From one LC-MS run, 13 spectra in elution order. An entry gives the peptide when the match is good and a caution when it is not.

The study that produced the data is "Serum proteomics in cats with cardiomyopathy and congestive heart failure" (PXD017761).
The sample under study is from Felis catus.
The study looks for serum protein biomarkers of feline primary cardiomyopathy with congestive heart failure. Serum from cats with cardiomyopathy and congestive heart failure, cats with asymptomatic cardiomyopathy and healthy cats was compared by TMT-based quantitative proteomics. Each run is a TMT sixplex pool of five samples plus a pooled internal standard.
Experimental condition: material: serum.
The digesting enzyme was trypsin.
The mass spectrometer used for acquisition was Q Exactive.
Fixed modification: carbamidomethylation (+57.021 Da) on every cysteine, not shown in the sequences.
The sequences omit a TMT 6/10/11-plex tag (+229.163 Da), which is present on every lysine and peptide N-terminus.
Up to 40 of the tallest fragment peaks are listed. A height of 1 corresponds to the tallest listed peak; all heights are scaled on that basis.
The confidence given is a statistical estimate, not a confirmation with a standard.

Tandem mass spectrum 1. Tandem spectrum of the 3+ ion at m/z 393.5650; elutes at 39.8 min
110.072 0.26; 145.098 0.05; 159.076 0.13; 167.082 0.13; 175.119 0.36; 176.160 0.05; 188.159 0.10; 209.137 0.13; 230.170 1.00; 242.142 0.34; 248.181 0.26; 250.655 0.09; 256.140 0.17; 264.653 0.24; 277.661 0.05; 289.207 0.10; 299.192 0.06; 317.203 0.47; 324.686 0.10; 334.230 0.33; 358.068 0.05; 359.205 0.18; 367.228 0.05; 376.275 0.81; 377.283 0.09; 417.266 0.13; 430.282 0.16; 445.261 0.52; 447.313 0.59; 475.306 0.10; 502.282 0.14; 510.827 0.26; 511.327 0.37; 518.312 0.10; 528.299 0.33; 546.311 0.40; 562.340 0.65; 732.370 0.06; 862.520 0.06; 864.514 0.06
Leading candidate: SQTADAK
Estimated confidence: 0.99
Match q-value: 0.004
Order taken from the database: none
Labelled peaks:
cleaved tag	230.170
a1	289.207
b1	317.203
y5-NH3 2+	359.205
y1	376.275
a2	417.266
y2-NH3	430.282
b2	445.261
y2	447.313
a3	518.312
b3-H2O	528.299
b3	546.311
y3	562.340
b5	732.370

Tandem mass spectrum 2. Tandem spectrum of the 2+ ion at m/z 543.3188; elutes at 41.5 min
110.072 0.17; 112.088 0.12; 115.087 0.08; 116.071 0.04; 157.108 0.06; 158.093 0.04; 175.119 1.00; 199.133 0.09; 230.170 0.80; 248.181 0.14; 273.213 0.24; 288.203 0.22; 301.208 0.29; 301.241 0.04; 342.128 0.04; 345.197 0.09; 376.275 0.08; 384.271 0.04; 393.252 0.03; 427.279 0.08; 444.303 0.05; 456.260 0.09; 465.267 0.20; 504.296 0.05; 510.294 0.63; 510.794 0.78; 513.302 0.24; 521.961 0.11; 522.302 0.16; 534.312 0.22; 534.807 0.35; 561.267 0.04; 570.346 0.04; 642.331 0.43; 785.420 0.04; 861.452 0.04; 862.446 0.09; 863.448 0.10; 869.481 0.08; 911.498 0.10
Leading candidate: APEDLRR
Estimated confidence: 0.65
Next best: something else, 0.35
Labelled peaks:
imm(R-NH3)	112.088
y1-H2O	157.108
y1-NH3	158.093
y1	175.119
cleaved tag	230.170
a1	273.213
b1	301.208
PED internal	342.128
y3-NH3	427.279
y3	444.303
b6 2+	456.260
p-H2O 2+	534.312
p-NH3 2+	534.807
b4	642.331
y6	785.420
b6	911.498

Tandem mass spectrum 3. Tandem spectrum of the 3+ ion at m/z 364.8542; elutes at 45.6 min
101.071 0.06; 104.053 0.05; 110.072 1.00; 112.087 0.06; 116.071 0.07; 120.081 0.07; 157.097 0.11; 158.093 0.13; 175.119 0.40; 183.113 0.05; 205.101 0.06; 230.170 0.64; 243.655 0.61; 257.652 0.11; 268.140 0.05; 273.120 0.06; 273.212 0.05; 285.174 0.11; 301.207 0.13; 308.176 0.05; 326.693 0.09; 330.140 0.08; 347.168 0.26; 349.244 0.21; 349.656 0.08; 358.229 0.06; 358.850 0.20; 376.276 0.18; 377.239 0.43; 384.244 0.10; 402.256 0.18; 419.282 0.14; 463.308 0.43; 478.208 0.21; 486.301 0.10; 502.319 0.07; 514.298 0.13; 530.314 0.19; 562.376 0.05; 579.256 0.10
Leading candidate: FHTMGDR
Estimated confidence: 0.99
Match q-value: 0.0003
Order taken from the database: G5-D6
Labelled peaks:
imm(M)	104.053
imm(H)	110.072
imm(R-NH3)	112.087
imm(F)	120.081
y1-NH3	158.093
y1	175.119
cleaved tag	230.170
b2 2+	257.652
y2-NH3	273.120
b3 2+	308.176
y3-NH3	330.140
y3	347.168
a1	349.244
y6-H2O 2+	349.656
p-H2O 3+	358.850
b1	377.239
y4	478.208
a2	486.301
b2	514.298
y5	579.256

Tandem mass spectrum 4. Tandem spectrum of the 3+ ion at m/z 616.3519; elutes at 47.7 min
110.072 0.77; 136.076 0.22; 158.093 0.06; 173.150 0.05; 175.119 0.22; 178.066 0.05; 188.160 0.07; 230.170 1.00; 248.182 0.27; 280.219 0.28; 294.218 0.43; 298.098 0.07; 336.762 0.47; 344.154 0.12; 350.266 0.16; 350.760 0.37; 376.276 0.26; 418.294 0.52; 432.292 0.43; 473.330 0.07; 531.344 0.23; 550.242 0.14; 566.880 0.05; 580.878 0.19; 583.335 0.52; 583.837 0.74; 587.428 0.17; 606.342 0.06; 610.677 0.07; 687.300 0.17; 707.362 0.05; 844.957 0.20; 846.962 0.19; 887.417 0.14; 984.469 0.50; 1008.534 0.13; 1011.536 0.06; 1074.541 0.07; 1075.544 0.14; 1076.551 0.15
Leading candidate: KIYPTVHCQSR
Estimated confidence: 0.99
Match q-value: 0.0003
Order taken from the database: C8-S10
Labelled peaks:
imm(H)	110.072
imm(Y)	136.076
y1-NH3	158.093
y1	175.119
cleaved tag	230.170
b1 2+	294.218
HC internal	298.098
y5 2+	344.154
b2 2+	350.760
b3 2+	432.292
b5 2+	531.344
y4	550.242
b6 2+	580.878
b1	587.428
p-NH3 3+	610.677
y5	687.300
y7	887.417
y8	984.469

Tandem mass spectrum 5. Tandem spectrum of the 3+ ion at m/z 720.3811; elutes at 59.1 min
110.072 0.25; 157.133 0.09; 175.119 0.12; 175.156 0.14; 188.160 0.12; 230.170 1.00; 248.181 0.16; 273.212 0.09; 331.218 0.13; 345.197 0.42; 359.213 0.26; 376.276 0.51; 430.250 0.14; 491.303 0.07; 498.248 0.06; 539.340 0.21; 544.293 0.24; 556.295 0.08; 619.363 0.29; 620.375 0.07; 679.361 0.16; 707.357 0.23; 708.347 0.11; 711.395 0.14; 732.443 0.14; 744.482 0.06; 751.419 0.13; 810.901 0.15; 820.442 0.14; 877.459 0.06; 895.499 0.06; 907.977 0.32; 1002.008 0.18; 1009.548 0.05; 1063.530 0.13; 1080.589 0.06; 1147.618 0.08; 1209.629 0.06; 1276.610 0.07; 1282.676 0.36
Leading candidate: DPNHYRPEGLPDKY
Estimated confidence: 0.90
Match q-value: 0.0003
Order taken from the database: P2-N3, H4-R6, P7-L10, P11-D12, K13-Y14
Labelled peaks:
imm(H)	110.072
cleaved tag	230.170
b1	345.197
b6-NH3 2+	498.248
y2	539.340
b3	556.295
y4	751.419
b12 2+	810.901
y13 2+	907.977
y8	1147.618
Another precursor seems to contribute: EANYIGADK (2+), giving y1 376.276, b2 430.250, y2 491.303, b3 544.293, y4 619.363, b4 707.357, y5 732.443, b5 820.442, b6 877.459, y7 1009.548, b8 1063.530, y8 1080.589

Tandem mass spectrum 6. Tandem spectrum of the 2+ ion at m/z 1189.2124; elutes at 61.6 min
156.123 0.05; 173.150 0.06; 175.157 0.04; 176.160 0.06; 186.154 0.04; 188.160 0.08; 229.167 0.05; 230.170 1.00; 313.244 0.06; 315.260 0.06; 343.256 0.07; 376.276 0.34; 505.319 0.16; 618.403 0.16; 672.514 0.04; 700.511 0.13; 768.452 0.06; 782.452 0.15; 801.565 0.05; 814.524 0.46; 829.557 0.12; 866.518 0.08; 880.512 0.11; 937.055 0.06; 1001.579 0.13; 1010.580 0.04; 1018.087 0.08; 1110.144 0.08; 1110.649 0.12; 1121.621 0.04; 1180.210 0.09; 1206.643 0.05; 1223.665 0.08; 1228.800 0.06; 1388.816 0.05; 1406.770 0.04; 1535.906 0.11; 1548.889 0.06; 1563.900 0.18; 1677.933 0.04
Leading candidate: LKECCGKPVLEK
Estimated confidence: 0.99
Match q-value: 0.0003
Order taken from the database: P8-V9
Labelled peaks:
cleaved tag	230.170
a1	315.260
b1	343.256
y1	376.276
y2	505.319
y3	618.403
a2	672.514
b2	700.511
b7 2+	782.452
a3	801.565
y5	814.524
b3	829.557
b9 2+	880.512
b10 2+	937.055
b11 2+	1001.579
y11 2+	1018.087
p-H2O 2+	1180.210
b6	1206.643
y7	1228.800
a7	1535.906
b7	1563.900

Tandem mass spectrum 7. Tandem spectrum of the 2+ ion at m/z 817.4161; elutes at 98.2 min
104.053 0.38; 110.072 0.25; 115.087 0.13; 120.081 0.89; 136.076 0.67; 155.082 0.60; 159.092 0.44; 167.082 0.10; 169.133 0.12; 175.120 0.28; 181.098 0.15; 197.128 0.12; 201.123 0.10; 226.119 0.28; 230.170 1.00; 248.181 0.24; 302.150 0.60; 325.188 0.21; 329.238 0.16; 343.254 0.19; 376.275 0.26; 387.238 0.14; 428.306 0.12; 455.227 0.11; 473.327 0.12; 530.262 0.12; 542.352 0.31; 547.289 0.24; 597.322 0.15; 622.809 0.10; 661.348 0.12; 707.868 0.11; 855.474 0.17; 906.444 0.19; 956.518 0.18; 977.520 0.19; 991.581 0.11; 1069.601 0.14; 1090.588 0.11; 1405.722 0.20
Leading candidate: unidentified

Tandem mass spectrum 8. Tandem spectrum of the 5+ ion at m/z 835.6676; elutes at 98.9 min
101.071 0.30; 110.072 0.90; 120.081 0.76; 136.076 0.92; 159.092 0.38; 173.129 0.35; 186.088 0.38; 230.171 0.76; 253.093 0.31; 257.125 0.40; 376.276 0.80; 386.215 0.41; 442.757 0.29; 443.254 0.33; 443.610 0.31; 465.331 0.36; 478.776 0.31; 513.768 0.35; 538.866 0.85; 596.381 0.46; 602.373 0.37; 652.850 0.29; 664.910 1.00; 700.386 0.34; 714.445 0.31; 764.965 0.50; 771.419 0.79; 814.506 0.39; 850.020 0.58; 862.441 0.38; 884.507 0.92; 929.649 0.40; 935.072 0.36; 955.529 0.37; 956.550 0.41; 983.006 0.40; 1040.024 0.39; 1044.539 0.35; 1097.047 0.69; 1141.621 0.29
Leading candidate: LENEETVLLEAHDLENNIAVAVTVHDFPVKK
Estimated confidence: 0.90
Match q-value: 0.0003
Order taken from the database: L1-V7, L8-E15, A19-V20, P28-K30
Labelled peaks:
imm(H)	110.072
imm(F)	120.081
cleaved tag	230.171
HD internal	253.093
y1	376.276
ETVL internal	443.254
y7 3+	443.610
y4 2+	465.331
y5 2+	538.866
y6 2+	596.381
y7 2+	664.910
y8 2+	714.445
y9 2+	764.965
y10 2+	814.506
y11 2+	850.020
y4	929.649
y13 2+	935.072
b15 2+	983.006
b16 2+	1040.024
b7	1044.539
b17 2+	1097.047

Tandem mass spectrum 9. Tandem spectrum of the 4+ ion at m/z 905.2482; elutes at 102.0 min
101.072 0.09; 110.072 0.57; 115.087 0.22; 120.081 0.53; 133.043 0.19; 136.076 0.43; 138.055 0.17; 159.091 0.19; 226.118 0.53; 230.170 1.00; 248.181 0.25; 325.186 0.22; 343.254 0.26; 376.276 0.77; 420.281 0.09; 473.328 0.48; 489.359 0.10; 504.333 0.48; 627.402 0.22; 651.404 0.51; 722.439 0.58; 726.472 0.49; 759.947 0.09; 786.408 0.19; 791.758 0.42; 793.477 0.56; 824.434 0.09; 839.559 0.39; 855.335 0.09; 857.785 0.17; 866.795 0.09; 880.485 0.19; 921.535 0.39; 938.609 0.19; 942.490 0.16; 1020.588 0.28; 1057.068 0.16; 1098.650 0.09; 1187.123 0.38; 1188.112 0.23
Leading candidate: LLGNVLVCVLAHHFGHDFNPQVQAAFQK
Estimated confidence: 0.99
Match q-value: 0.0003
Order taken from the database: L2-N4, V9-H12, H13-N19, P20-Q21
Labelled peaks:
imm(Q)	101.072
imm(H)	110.072
imm(F)	120.081
imm(C(cam))	133.043
PQ internal	226.118
cleaved tag	230.170
PQV internal	325.186
b1	343.254
y1	376.276
y2	504.333
b4	627.402
y3	651.404
y4	722.439
b5	726.472
b12 2+	759.947
b19 3+	791.758
y5	793.477
b6	839.559
b21 3+	866.795
y6	921.535
b7	938.609
b23 3+	942.490
y7	1020.588
b8	1098.650
b19 2+	1187.123

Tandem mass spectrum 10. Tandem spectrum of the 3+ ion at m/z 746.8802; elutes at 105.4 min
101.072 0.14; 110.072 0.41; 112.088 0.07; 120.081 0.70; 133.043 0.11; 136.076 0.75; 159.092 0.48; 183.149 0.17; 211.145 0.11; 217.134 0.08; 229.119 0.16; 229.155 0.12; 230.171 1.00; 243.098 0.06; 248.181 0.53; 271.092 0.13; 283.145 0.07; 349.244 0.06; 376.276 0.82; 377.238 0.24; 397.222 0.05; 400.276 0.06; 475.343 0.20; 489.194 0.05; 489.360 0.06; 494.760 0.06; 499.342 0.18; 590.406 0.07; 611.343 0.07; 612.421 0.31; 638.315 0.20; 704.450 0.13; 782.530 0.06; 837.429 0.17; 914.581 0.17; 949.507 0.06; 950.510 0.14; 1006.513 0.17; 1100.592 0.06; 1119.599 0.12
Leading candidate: unidentified

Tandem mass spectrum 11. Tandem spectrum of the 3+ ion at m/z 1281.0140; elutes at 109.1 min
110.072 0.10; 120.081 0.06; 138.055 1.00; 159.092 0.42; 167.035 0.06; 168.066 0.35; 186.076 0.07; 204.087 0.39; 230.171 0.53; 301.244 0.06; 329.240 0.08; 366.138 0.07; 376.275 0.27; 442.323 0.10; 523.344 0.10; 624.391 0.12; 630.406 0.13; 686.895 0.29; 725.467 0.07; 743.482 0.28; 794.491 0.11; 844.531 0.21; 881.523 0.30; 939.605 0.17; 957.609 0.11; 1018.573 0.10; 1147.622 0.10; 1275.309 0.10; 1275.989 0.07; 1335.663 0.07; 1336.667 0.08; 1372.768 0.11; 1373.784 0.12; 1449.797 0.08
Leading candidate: VLSTLTITENAWLSQSVFTCNVEHSGLTFK
Estimated confidence: 0.90
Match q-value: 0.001
Order taken from the database: S3-T4, T8-A11, W12-V22, G26-L27
Labelled peaks:
imm(H)	110.072
imm(F)	120.081
imm(W)	159.092
cleaved tag	230.171
a1	301.244
b1	329.240
y1	376.275
b2	442.323
y2	523.344
y3	624.391
b4	630.406
b5-H2O	725.467
b5	743.482
y5	794.491
b6	844.531
y6	881.523
b7-H2O	939.605
b7	957.609
y7	1018.573
y8	1147.622
b11	1372.768

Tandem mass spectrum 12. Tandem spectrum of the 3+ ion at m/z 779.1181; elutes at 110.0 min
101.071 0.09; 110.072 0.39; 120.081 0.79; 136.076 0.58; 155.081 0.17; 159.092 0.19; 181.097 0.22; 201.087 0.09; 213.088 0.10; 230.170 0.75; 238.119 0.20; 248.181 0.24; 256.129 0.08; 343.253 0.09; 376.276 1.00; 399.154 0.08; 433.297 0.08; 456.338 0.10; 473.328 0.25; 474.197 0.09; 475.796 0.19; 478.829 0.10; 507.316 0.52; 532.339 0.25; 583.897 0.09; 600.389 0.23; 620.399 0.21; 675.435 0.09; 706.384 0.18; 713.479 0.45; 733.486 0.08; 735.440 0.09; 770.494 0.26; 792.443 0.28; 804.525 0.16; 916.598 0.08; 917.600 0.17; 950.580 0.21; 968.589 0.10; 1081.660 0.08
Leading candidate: ISGLLGPTLYAEVGDIMK
Estimated confidence: 0.99
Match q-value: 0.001
Order taken from the database: S2-L4, P7-T8, L9-V13, G14-D15
Labelled peaks:
imm(Y)	136.076
GP internal	155.081
AE internal	201.087
cleaved tag	230.170
GPT-H2O internal	238.119
GPT internal	256.129
b1	343.253
y1	376.276
y2	507.316
b4	600.389
y3	620.399
b5	713.479
b6	770.494
y5	792.443
b8-H2O	950.580
b8	968.589

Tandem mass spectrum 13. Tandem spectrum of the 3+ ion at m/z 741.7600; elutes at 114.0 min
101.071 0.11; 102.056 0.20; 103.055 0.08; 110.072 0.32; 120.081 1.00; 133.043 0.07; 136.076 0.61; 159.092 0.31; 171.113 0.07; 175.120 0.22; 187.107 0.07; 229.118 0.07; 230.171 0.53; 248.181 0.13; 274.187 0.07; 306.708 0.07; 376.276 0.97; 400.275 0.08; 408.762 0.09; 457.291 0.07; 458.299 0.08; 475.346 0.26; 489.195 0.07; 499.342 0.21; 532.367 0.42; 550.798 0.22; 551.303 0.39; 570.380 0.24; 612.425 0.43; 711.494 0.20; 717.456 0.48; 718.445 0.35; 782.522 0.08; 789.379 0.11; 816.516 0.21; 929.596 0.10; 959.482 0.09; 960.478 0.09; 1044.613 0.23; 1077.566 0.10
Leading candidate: NILFVIDVSGSMWGVK
Estimated confidence: 0.99
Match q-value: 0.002
Order taken from the database: N1-I2, V8-M12
Labelled peaks:
imm(F)	120.081
imm(W)	159.092
VS internal	187.107
ID internal	229.118
cleaved tag	230.171
y1	376.276
b2	457.291
y2	475.346
y3	532.367
b3	570.380
b4	717.456
y4	718.445
b5	816.516
b6	929.596
b7	1044.613